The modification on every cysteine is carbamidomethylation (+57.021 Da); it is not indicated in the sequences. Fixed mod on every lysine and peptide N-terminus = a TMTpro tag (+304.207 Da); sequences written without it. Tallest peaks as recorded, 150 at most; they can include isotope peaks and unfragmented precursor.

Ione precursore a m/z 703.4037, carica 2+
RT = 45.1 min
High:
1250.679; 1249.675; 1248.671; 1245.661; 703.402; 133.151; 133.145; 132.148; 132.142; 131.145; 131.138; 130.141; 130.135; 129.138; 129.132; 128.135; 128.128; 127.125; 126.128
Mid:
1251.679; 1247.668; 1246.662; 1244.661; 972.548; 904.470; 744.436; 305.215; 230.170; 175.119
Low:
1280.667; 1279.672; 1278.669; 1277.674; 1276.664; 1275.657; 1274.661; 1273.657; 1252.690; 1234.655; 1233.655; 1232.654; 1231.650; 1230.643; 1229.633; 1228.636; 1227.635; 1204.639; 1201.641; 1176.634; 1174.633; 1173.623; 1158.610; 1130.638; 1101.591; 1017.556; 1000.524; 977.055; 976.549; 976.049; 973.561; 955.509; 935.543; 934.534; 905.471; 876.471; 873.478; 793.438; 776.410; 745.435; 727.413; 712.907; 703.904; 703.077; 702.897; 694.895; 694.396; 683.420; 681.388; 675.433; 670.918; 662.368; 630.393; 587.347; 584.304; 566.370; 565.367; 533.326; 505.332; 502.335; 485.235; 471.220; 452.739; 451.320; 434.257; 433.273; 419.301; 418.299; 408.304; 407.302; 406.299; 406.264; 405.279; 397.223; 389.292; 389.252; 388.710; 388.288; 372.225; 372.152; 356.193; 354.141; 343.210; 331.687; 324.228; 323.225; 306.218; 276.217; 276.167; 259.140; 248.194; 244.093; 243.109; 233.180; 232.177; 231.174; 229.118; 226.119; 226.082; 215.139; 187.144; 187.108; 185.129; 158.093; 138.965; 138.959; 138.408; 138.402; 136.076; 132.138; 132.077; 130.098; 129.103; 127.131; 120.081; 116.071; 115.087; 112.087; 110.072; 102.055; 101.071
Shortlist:
#1 EVENQILTR, probability 99%
PTMs: only the fixed ones | Chemical formula: C54[13C]7H105N15[15N]2O20 | Matched intensity: 71% | Backbone bonds with an ion: 8 of 8 | Neutral mass: 1404.793 Da | Termini: one end was not made by the enzyme | Order not shown by the fragments: none
Peak labels:
- y1, 175.119
- y2, 276.167
- y3, 389.252
- y4, 502.335
- y5, 630.393
- y6, 744.436
- y7, 873.478
- y8, 972.548
- b1, 434.257
- b2, 533.326
- b3, 662.368
- b4, 776.410
- b5, 904.470
- b6, 1017.556
- b7, 1130.638
- y1-NH3, 158.093
- y2-NH3, 259.140
- y3-NH3, 372.225
- y6-NH3, 727.413
- b6-NH3, 1000.524
- a1, 406.264
- a2, 505.332
- a5, 876.471
- precursor-H2O++, 694.396
- precursor++, 703.402
- internal-ENQ-H2O, 354.141
- internal-NQI, 356.193
- internal-ENQ, 372.152
- internal-VENQ, 471.220
- internal-ENQI, 485.235
- Q immonium, 101.071
- E immonium, 102.055
- R-NH3 immonium, 112.087
- cleaved tag, 305.215
- tag reporter, 126.128
- tag reporter, 127.125
- tag reporter, 127.131
- tag reporter, 128.128
- tag reporter, 128.135
- tag reporter, 129.132
- tag reporter, 129.138
- tag reporter, 130.135
- tag reporter, 130.141
- tag reporter, 131.138
- tag reporter, 131.145
- tag reporter, 132.138
- tag reporter, 132.142
- tag reporter, 132.148
- tag reporter, 133.145
- tag reporter, 133.151
- cleaved tag iso1, 306.218
- precursor-H2O++ iso1, 694.895
- precursor++ iso1, 703.904
- y6 iso1, 745.435
- b5 iso1, 905.471

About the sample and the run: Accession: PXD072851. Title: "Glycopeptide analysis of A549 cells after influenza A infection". Recorded for this sample: organism: Homo sapiens; influenza A virus; strain: A549; material: cells; fraction: F14. Protein digestion was performed with trypsin. Peptides were fragmented with HCD.